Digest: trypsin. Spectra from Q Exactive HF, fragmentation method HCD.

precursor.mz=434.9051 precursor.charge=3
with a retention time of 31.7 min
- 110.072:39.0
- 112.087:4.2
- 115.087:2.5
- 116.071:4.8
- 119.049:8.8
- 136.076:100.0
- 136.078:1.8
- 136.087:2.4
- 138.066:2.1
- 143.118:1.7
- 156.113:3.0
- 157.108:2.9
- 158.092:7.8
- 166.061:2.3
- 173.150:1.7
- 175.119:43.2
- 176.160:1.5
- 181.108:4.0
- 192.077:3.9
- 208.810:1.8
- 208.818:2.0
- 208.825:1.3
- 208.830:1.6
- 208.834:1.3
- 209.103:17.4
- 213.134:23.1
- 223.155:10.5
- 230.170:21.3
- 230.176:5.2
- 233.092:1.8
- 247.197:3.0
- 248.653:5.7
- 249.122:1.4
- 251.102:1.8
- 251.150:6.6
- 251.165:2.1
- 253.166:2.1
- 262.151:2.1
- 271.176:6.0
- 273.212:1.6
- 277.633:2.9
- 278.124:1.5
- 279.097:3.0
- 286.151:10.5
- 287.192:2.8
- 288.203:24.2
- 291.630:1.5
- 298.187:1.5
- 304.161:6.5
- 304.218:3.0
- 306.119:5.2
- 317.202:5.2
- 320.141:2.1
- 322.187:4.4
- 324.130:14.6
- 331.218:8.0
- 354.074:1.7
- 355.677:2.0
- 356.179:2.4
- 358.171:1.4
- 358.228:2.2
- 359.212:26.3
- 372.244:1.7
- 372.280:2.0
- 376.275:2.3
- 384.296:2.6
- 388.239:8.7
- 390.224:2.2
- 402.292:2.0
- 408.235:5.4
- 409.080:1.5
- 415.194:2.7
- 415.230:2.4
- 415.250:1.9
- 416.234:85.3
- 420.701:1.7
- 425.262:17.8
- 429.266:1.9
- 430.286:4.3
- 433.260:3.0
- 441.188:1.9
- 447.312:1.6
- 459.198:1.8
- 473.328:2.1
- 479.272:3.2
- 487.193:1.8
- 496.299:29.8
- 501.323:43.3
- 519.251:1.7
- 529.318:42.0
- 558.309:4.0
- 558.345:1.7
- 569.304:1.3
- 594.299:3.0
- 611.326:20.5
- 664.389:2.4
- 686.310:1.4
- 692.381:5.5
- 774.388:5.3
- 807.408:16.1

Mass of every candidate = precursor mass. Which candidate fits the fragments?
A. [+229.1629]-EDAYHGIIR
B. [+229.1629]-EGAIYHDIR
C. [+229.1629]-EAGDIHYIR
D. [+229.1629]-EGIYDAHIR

D. Matched b and y ions per candidate: 5 for A, 4 for B, 3 for C and 13 for D.

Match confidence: 0.99
Peak annotations: 175.12 y1 | 288.20 y2 | 425.26 y3 | 213.13 y3^2 | 496.30 y4 | 248.65 y4^2 | 611.33 y5 | 774.39 y6 | 359.21 b1 | 416.23 b2 | 529.32 b3 | 692.38 b4 | 807.41 b5 | 157.11 y1-18 | 158.09 y1-17 | 271.18 y2-17 | 408.24 y3-17 | 479.27 y4-17 | 594.30 y5-17 | 331.22 a1 | 388.24 a2 | 501.32 a3 | 664.39 a4 | 181.11 internal AH-28 | 209.10 internal AH | 223.16 internal HI-28 | 251.10 internal YD-28 | 251.15 internal HI | 279.10 internal YD | 322.19 internal AHI | 324.13 internal DAH | 487.19 internal YDAH | 110.07 immonium H | 112.09 immonium R-17 | 136.08 immonium Y | 230.17 intact tag